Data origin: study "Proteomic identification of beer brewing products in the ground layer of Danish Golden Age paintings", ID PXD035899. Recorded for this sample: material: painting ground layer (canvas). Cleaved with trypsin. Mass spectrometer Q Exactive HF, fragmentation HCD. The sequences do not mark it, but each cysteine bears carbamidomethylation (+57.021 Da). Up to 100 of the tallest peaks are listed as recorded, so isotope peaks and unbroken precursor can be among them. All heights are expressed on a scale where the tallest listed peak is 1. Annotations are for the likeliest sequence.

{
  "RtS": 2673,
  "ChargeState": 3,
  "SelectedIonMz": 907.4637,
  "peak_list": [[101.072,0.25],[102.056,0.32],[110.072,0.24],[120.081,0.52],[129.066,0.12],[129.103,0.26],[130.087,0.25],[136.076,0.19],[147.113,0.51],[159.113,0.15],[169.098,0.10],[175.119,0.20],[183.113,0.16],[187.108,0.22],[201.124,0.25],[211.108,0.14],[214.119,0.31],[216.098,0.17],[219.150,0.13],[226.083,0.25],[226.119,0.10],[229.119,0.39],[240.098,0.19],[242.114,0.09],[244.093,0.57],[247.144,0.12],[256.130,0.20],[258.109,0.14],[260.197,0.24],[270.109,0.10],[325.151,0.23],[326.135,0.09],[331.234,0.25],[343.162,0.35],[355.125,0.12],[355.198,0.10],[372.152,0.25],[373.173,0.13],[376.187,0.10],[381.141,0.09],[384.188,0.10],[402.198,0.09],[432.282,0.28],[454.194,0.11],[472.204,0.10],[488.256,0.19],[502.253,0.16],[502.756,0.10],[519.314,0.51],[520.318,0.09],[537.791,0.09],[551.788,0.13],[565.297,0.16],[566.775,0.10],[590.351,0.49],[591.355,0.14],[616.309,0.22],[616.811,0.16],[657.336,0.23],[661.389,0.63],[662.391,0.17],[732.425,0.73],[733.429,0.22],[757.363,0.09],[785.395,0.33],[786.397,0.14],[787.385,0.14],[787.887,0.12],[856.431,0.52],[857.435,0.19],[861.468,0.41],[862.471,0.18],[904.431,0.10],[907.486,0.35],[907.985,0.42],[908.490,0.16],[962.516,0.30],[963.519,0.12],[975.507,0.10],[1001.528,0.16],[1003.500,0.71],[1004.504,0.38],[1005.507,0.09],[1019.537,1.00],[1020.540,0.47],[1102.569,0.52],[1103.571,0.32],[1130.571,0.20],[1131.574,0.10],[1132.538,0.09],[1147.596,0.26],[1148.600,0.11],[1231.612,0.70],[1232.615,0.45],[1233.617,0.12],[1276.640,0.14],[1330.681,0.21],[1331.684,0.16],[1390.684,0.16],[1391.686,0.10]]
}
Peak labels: imm. Q 101.072 | imm. E 102.056 | imm. H 110.072 | imm. F 120.081 | y1-H2O 129.103 | y1-NH3 130.087 | y1 147.113 | a2 159.113 | b2-H2O 169.098 | b2 187.108 | int. VE-CO 201.124 | int. VE-H2O 211.108 | int. VN 214.119 | int. NE-CO 216.098 | int. VF-CO 219.150 | int. NE-H2O 226.083 | int. VE 229.119 | int. EQ-H2O 240.098 | int. NE 244.093 | int. VF 247.144 | b3-H2O 256.130 | int. EQ 258.109 | y2 260.197 | int. EVN-H2O 325.151 | y3 331.234 | int. EVN 343.162 | b4-H2O 355.198 | int. NEQ 372.152 | int. TEAA 373.173 | int. FVE 376.187 | y4 432.282 | int. EVNE 472.204 | b9 2+ 502.253 | b9 2+ 13C 502.756 | y5 519.314 | y5 13C 520.318 | b10 2+ 551.788 | y12-H2O 2+ 565.297 | y6 590.351 | y6 13C 591.355 | b11 2+ 616.309 | b11 2+ 13C 616.811 | b6 657.336 | y7 661.389 | y7 13C 662.391 | y8 732.425 | y8 13C 733.429 | b7 785.395 | b7 13C 786.397 | b14 2+ 787.385 | b14 2+ 13C 787.887 | b8 856.431 | b8 13C 857.435 | y9 861.468 | y9 13C 862.471 | y10 962.516 | y10 13C 963.519 | a9 975.507 | y11-H2O 1001.528 | b9 1003.500 | b9 13C 1004.504 | b9 13C2 1005.507 | y11 1019.537 | y11 13C 1020.540 | b10 1102.569 | b10 13C 1103.571 | y12-NH3 1130.571 | y12-NH3 13C 1131.574 | y12 1147.596 | y12 13C 1148.600 | b11 1231.612 | b11 13C 1232.615 | b11 13C2 1233.617 | y13 1276.640 | b12 1330.681 | b12 13C 1331.684 | y14 1390.684 | y14 13C 1391.686
Suggested sequence: VSSVFHQAFVEVNEQGTEAAASTAIK
ID confidence: 0.99
Mods: none
Chemical formula: C119H186N32O41
Precursor mass error: +8.8 ppm
Share of listed intensity explained: 87%
Bond coverage: 21 of 25
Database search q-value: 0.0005
Observed mass: 2719.369 Da
Residues the ladder does not order: V1-S2, S3-H6